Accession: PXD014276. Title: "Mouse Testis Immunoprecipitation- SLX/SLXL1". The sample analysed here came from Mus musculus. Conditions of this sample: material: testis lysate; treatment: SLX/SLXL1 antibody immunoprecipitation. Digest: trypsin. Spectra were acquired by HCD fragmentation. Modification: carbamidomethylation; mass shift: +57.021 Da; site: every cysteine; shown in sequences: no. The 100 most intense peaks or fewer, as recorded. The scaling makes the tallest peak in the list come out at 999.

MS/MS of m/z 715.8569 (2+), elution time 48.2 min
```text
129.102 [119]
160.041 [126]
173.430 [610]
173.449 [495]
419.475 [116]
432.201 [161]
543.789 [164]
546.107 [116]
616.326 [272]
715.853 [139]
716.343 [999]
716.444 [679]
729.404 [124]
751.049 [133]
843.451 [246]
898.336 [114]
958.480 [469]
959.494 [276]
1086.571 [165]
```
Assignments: 432.201: y3 +CPR | 616.326: y5 +AI | 729.404: y6 +L | 843.451: y7 +N | 958.480: y8 +D | 1086.571: y9 +K | 543.789: y9(2+) | 715.853: precursor(2+)
Proposed peptide: NTEKDNLAICPR
ID confidence: 99%
Formula: C58H99N19O21S; Theoretical neutral mass: 1429.6984 Da; Mass error: +0.6 ppm; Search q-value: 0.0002; Precursor neutral mass: 1429.699 Da